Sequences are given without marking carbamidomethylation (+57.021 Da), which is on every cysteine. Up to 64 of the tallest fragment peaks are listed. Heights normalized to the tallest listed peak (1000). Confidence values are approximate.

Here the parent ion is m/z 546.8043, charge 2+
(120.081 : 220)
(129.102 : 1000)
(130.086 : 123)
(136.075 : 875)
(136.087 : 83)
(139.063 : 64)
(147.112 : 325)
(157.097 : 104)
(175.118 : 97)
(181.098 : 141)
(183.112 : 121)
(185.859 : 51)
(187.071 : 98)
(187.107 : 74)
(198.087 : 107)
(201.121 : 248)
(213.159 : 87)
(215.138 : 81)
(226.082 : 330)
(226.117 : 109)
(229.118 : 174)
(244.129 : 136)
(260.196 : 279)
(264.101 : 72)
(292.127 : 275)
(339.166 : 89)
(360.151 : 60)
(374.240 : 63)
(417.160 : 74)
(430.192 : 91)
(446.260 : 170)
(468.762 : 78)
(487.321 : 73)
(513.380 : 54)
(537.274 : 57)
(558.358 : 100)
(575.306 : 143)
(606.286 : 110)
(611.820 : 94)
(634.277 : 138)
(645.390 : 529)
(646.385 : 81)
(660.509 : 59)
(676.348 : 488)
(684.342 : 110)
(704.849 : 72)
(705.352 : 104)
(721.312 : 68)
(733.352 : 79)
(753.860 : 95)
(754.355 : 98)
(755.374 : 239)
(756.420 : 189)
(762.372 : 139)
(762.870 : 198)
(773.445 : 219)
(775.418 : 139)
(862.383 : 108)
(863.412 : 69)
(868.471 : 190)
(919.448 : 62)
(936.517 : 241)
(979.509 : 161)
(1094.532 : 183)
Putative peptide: GVYQSALNLK
Estimated confidence: confident, 99%
Calculated monoisotopic mass: 1091.5975 Da
Matched intensity: 43%
Backbone bonds with an ion: 8 of 9
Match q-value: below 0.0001
Order taken from the database: G1-V2
Fragment annotation: 129.102 = a2 | 130.086 = y1-NH3 | 136.075 = immonium Y | 147.112 = y1 | 157.097 = b2 | 260.196 = y2 | 292.127 = int YQ | 374.240 = y3 | 468.762 = y8++ | 487.321 = y4 | 558.358 = y5 | 606.286 = b6 | 645.390 = y6 | 756.420 = y7-NH3 | 773.445 = y7 | 936.517 = y8
Looks chimeric with: IDADKDGFVTEGELK/3 at m/z 546.27, with 229.118 = b2 | 446.260 = y4 | 676.348 = y6 | 775.418 = y7 | 979.509 = y9 | 1094.532 = y10

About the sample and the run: This one is from Cricetulus griseus. Sample details: strain: CHO-K1 (monoclonal antibody producing); material: cells; medium: SFM-II; treatment: 37 °C (no shift). The sample was digested using trypsin. Instrument and fragmentation method: Orbitrap Eclipse, HCD.